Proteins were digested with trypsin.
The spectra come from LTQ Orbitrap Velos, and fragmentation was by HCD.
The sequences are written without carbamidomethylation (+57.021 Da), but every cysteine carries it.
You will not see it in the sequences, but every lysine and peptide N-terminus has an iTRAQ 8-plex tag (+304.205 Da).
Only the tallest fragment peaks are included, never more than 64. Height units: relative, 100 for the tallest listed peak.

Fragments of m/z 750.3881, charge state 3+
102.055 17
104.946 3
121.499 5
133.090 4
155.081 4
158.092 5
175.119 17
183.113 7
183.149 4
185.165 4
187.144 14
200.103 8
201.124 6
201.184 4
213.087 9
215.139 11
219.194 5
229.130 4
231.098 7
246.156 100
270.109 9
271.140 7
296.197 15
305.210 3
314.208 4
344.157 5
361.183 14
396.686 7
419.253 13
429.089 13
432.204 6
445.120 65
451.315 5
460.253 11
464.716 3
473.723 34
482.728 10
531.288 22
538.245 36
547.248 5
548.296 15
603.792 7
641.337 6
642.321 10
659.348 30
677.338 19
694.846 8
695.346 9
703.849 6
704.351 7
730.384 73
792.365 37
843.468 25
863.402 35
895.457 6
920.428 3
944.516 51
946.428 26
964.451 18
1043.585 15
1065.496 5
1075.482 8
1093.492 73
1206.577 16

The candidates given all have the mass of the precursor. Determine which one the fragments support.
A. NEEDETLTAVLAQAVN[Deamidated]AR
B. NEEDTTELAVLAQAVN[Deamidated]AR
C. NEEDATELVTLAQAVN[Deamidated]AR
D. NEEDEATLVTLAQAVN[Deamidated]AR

Pick C, NEEDATELVTLAQAVN[Deamidated]AR. b and y ions matched to peaks: 12 for A, 12 for B, 18 for C and 16 for D.

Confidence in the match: 99%
Ion assignments:
102.055  imm E
158.092  y1-17
175.119  y1
183.113  internal VT-18
187.144  internal TL-28
200.103  internal AQ
201.124  internal VT
213.087  internal TE-18
215.139  internal TL
229.130  y2-17
231.098  internal TE
246.156  y2
271.140  internal AQA
296.197  internal LVT-18
305.210  intact tag
314.208  internal LVT
344.157  y3-17
361.183  y3
419.253  b1
460.253  y4
531.288  y5
548.296  b2
642.321  y6-17
659.348  y6
677.338  b3
730.384  y7
792.365  b4
843.468  y8
863.402  b5
944.516  y9
964.451  b6
1043.585  y10
1065.496  a7
1075.482  b7-18
1093.492  b7
1206.577  b8